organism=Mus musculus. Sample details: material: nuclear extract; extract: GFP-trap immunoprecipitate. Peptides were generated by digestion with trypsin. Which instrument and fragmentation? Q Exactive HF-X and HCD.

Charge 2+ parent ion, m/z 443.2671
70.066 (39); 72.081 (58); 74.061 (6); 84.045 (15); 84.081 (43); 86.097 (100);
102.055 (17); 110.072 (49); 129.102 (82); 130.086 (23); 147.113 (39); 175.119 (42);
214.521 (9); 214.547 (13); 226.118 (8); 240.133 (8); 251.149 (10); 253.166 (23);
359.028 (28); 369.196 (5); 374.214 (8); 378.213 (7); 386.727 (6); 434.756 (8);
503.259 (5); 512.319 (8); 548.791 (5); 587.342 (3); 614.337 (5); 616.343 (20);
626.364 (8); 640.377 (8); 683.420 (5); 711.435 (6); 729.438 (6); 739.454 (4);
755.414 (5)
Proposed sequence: IRLEQAR (90%)
Theoretical neutral mass: 884.5192 Da
Mass error: +0.5 ppm
Intensity explained: 37%
Cleavages seen: 6 of 6
Precursor neutral mass: 884.520 Da
Order not fixed by the main ion series: none
Interpreted peaks:
- y1, 175.12
- y3, 374.21
- y4, 503.26
- y5, 616.34
- y6++, 386.73
- b4, 512.32
- b5, 640.38
- y6-NH3, 755.41
- y6-NH3++, 378.21
- b2-NH3, 253.17
- parent-NH3++, 434.76
- E-H2O immonium, 84.05
- L/I immonium, 86.10
- E immonium, 102.06